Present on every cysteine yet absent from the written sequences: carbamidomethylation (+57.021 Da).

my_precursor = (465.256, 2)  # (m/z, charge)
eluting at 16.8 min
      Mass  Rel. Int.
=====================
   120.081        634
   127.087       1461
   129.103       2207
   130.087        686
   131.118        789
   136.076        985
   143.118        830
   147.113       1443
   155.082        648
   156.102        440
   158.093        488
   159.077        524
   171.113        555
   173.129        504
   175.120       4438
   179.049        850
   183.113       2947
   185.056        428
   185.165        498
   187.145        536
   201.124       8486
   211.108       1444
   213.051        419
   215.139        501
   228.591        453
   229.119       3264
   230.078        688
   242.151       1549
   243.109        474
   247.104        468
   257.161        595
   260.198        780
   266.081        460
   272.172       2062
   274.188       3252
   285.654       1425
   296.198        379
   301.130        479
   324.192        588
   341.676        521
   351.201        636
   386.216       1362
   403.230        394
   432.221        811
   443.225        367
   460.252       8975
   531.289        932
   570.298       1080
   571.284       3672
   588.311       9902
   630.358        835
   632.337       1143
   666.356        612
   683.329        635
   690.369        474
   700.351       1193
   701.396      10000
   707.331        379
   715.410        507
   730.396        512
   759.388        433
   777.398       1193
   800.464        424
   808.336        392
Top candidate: EVIQGEVR, very strong
Modified residues: none
Elemental formula: C39H68N12O14
Calculated monoisotopic mass: 928.4978 Da
Matched intensity: 63%
Backbone bonds with an ion: 7 of 7
From protein: Centrosome-associated protein CEP250 (CEP250, Q9BV73)
Measured neutral mass: 928.497 Da
Order not fixed by the main ion series: none
Fragment annotation: 158.093 = y1-NH3, 175.120 = y1, 201.124 = a2, 211.108 = b2-H2O, 229.119 = b2, 242.151 = int. IQ, 257.161 = y2-NH3, 274.188 = y2, 285.654 = y5-H2O^2, 324.192 = b3-H2O, 351.201 = y6^2, 403.230 = y3, 443.225 = y4-NH3, 460.252 = y4, 570.298 = y5-H2O, 571.284 = y5-NH3, 588.311 = y5, 701.396 = y6, 800.464 = y7

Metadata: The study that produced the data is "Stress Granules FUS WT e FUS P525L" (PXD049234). The sample derives from Homo sapiens. Conditions of this sample: material: stress granule immunoprecipitate; genotype: FUS wild type; treatment: anti-GFP pull-down (GFP-G3BP1); stress: sodium arsenite 0.5 mM. The digestion used trypsin. Setup: Orbitrap Exploris 480, HCD.